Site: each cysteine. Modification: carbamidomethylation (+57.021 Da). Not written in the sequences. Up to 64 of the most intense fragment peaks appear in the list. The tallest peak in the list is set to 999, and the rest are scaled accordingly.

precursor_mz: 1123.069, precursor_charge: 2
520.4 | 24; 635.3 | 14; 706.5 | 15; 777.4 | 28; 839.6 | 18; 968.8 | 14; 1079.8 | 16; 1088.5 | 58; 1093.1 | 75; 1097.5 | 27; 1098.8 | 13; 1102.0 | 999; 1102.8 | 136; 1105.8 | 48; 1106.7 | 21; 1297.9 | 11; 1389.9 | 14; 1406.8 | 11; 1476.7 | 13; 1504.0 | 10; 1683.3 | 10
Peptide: LATALQKLEEAEK(carb)AADESER
Confidence in the match: very low, 35%
Observed mass: 2244.123 Da
Annotation:
520.4 | 24 (y4); 635.3 | 14 (?); 706.5 | 15 (y6); 777.4 | 28 (y7); 839.6 | 18 (?); 968.8 | 14 (b9); 1079.8 | 16 (b10-H2O); 1088.5 | 58 (?); 1093.1 | 75 (?); 1097.5 | 27 (b10); 1098.8 | 13 (?); 1102.0 | 999 (?); 1102.8 | 136 (?); 1105.8 | 48 (?); 1106.7 | 21 (?); 1297.9 | 11 (b12); 1389.9 | 14 (?); 1406.8 | 11 (?); 1476.7 | 13 (?); 1504.0 | 10 (?); 1683.3 | 10 (?)

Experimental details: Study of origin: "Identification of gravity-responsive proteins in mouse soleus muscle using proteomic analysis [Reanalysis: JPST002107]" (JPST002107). Species sampled: Mus musculus. Recorded for this sample: strain: C57BL/6J; material: soleus muscle; treatment: hindlimb unloading. The digesting enzyme was trypsin. MS used: LTQ Orbitrap Elite. Low-resolution MS/MS; allow 0.5 m/z on fragment masses.